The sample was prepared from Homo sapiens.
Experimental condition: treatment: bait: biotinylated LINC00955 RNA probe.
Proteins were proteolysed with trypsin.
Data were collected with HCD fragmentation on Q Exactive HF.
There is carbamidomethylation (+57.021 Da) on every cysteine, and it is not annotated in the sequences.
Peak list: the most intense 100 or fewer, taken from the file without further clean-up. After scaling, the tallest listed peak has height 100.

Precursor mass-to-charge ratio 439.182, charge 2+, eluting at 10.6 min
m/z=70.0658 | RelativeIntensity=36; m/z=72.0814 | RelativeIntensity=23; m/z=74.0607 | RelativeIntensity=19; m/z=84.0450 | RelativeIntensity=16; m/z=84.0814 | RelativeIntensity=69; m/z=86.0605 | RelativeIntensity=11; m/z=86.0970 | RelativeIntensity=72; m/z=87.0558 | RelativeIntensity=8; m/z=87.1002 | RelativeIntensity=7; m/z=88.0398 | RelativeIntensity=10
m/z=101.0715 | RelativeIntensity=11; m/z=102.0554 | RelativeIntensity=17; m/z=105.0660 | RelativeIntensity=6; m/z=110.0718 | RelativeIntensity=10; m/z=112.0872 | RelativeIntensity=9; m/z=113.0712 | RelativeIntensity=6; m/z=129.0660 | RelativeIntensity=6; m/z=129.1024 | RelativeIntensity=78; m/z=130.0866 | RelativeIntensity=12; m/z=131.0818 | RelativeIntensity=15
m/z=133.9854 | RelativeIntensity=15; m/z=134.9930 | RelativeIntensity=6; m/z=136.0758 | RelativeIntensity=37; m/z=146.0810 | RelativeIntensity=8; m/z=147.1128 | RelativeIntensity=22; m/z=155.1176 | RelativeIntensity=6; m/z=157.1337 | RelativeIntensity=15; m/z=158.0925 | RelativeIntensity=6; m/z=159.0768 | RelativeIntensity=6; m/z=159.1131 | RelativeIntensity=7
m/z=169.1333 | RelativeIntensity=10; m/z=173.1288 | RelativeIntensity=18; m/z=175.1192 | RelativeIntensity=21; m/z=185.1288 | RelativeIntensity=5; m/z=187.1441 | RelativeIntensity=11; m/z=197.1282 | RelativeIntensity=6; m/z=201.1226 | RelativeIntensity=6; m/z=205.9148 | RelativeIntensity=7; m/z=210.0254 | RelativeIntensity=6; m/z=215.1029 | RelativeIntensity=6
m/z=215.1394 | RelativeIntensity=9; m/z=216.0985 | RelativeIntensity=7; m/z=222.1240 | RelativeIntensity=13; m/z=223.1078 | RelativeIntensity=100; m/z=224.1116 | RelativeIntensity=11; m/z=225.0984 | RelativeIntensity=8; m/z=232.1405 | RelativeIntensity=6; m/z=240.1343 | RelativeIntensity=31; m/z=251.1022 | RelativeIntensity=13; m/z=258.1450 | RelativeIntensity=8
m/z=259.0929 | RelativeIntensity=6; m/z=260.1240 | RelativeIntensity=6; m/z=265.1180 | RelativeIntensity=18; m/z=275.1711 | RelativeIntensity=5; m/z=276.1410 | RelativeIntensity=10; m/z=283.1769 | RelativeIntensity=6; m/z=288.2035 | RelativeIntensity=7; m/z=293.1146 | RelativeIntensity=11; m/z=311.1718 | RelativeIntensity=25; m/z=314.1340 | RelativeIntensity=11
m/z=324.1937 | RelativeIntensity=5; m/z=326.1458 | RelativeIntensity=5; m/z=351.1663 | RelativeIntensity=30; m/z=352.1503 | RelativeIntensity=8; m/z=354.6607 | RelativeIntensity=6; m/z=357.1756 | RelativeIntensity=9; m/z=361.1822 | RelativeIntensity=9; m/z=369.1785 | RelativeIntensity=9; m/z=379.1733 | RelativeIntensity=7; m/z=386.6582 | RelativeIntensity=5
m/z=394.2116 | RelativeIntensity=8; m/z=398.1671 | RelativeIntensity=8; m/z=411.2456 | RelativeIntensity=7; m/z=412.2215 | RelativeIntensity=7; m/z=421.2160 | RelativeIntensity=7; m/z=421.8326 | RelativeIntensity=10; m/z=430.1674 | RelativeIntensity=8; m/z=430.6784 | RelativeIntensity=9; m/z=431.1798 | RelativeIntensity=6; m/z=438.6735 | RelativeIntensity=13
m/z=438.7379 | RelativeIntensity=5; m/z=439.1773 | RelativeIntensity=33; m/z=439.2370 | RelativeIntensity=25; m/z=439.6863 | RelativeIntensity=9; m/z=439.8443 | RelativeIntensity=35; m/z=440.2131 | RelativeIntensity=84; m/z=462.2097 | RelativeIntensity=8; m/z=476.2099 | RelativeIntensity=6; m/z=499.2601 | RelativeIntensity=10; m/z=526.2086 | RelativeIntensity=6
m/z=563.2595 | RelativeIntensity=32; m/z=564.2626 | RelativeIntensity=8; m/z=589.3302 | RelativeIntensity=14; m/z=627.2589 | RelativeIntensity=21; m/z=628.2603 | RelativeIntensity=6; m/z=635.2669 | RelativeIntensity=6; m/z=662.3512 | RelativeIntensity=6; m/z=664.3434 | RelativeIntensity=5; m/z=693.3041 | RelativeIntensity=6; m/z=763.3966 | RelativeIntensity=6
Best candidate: SYTM(+15.99)M(+15.99)GR [very strong, 99%]
Elemental formula: C34H56N10O13S2; Theoretical neutral mass: 876.3470 Da; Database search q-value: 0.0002; From protein: Kinesin-like protein KIF1C (KIF1C, O43896); Protein's organism: Homo sapiens; Measured neutral mass: 876.349 Da
Fragment assignments: 74.0607 Imm-T; 112.0872 Imm-R-NH3; 136.0758 Imm-Y; 158.0925 y1-NH3+; 175.1192 y1+; 223.1078 a2+; 224.1116 a2+ isotope; 232.1405 y2+; 251.1022 b2+; 314.1340 y5++; 352.1503 b3+; 379.1733 y3+; 386.6582 y6-H2O++; 439.1773 p++; 462.2097 y4-CH4SO+; 526.2086 y4+; 563.2595 y5-CH4SO+; 564.2626 y5-CH4SO+ isotope; 627.2589 y5+; 628.2603 y5+ isotope